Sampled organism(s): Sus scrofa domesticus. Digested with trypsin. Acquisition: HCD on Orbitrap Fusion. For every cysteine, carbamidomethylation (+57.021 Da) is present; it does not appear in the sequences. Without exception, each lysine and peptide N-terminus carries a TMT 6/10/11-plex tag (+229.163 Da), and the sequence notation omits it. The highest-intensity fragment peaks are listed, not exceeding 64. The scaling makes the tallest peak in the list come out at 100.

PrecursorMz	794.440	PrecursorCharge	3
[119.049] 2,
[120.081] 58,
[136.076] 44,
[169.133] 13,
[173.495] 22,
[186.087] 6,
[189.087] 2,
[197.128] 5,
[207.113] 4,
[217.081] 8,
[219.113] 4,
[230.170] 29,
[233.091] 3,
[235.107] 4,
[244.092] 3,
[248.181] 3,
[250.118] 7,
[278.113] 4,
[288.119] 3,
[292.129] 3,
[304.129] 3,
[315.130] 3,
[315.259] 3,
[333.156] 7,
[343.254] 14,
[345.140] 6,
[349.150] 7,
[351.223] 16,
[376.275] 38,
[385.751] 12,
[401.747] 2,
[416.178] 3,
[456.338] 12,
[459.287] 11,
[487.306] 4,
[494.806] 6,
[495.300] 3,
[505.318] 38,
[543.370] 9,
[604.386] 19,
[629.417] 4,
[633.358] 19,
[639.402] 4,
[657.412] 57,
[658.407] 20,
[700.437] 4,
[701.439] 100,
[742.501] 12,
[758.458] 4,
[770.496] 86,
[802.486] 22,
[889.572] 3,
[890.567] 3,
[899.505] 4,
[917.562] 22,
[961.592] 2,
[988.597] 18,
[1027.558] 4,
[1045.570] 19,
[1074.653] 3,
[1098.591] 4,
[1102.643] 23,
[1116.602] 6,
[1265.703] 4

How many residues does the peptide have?
18 residues long.

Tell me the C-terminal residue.
K (lysine).

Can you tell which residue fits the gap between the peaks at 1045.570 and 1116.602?
The distance between the peaks is 71.032, which fits the residue mass of alanine (A), 71.037.

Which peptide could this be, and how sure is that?
LLSNLFANYAGADTPVEK
Reliability: 0.99

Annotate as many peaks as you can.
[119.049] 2 [unknown],
[120.081] 58 [immonium F],
[136.076] 44 [immonium Y],
[169.133] 13 [int PV-CO],
[173.495] 22 [unknown],
[186.087] 6 [int AN],
[189.087] 2 [int DT-CO],
[197.128] 5 [int PV],
[207.113] 4 [int YA-CO],
[217.081] 8 [int DT],
[219.113] 4 [int FA],
[230.170] 29 [tag ion],
[233.091] 3 [unknown],
[235.107] 4 [int YA],
[244.092] 3 [int GAD],
[248.181] 3 [unknown],
[250.118] 7 [int NY-CO],
[278.113] 4 [int NY],
[288.119] 3 [int ADT],
[292.129] 3 [int YAG],
[304.129] 3 [unknown],
[315.130] 3 [int AGAD],
[315.259] 3 [a1+],
[333.156] 7 [int FAN],
[343.254] 14 [b1+],
[345.140] 6 [int GADT],
[349.150] 7 [int ANY],
[351.223] 16 [y4++],
[376.275] 38 [y1+],
[385.751] 12 [unknown],
[401.747] 2 [y5++],
[416.178] 3 [unknown],
[456.338] 12 [b2+],
[459.287] 11 [unknown],
[487.306] 4 [y2-H2O+],
[494.806] 6 [unknown],
[495.300] 3 [unknown],
[505.318] 38 [y2+],
[543.370] 9 [b3+],
[604.386] 19 [y3+],
[629.417] 4 [a4+],
[633.358] 19 [unknown],
[639.402] 4 [b4-H2O+],
[657.412] 57 [b4+],
[658.407] 20 [unknown],
[700.437] 4 [unknown],
[701.439] 100 [y4+],
[742.501] 12 [a5+],
[758.458] 4 [unknown],
[770.496] 86 [b5+],
[802.486] 22 [y5+],
[889.572] 3 [a6+],
[890.567] 3 [unknown],
[899.505] 4 [y6-H2O+],
[917.562] 22 [b6+],
[961.592] 2 [unknown],
[988.597] 18 [b7+],
[1027.558] 4 [y8-H2O+],
[1045.570] 19 [y8+],
[1074.653] 3 [a8+],
[1098.591] 4 [y9-H2O+],
[1102.643] 23 [b8+],
[1116.602] 6 [y9+],
[1265.703] 4 [b9+]

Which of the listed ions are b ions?
b1, b2, b3, b4, b5, b6, b7, b8 and b9.